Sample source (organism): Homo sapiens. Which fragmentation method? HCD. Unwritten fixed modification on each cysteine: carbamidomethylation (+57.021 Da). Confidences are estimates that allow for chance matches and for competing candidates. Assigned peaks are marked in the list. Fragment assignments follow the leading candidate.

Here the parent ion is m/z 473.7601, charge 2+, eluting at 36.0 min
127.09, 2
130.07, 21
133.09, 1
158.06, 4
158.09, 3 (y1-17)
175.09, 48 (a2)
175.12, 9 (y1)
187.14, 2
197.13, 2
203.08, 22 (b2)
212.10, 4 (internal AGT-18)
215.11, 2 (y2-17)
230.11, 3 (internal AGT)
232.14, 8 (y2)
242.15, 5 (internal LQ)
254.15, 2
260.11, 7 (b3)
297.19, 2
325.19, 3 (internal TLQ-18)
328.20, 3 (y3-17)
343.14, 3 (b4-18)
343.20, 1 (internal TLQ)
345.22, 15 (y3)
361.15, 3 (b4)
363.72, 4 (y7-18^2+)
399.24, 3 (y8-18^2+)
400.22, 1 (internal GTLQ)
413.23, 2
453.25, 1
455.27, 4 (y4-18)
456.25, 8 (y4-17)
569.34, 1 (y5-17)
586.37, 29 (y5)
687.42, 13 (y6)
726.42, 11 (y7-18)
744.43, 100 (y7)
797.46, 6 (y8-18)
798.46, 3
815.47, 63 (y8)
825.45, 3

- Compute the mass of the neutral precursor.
  Subtract 1.00728 from the m/z and multiply the result by 2: 945.506 Da.

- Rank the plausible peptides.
  MAGTLQLGR
Confidence: 99%
Runners-up: n/a